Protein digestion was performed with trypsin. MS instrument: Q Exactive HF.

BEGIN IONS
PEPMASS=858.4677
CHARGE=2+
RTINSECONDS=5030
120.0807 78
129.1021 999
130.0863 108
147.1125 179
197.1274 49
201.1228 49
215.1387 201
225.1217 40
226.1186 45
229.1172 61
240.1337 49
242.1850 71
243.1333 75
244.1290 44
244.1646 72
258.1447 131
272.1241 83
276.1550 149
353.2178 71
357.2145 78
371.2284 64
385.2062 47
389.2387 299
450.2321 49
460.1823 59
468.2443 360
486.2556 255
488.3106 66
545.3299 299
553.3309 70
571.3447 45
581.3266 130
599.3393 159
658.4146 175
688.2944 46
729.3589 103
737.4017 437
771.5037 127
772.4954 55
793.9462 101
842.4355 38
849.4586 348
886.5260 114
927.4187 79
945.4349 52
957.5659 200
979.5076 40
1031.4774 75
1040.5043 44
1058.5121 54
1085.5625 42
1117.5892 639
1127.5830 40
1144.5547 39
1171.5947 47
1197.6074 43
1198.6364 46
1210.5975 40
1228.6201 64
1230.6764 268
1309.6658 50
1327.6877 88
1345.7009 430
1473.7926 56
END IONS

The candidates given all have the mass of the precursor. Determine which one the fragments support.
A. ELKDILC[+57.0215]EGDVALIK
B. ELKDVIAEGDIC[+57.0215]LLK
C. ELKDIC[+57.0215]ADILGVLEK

It's C: ELKDIC[+57.0215]ADILGVLEK.

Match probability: 99%
Annotation: y1-H2O 129.1021 | y10 1117.5892 | y13++ 737.4017 | y12 1345.7009 | b4-H2O 468.2443 | precursor-H2O++ 849.4586 | y3 389.2387 | y5 545.3299 | y11 1230.6764 | b4 486.2556 | a2 215.1387 | y9 957.5659 | y1 147.1125 | y6 658.4146 | b5 599.3393 | y2 276.1550 | y2-H2O 258.1447 | b5-H2O 581.3266 | y7 771.5037 | y8 886.5260 | y1-NH3 130.0863 | y14++ 793.9462 | b12 1327.6877 | b8-H2O 927.4187 | int(LKD) 357.2145 | b2 243.1333 | int(LK) 242.1850 | b3-H2O 353.2178 | y4 488.3106 | b3 371.2284 | b11 1228.6201 | int(DI) 229.1172 | int(DIC[+57.0215]A) 460.1823 | y13 1473.7926 | b9 1058.5121 | b8 945.4349 | b12-H2O 1309.6658 | int(DI-CO) 201.1228 | b10 1171.5947 | a5 571.3447 | int(KD) 244.1290 | b9-H2O 1040.5043 | b11-H2O 1210.5975 | b2-H2O 225.1217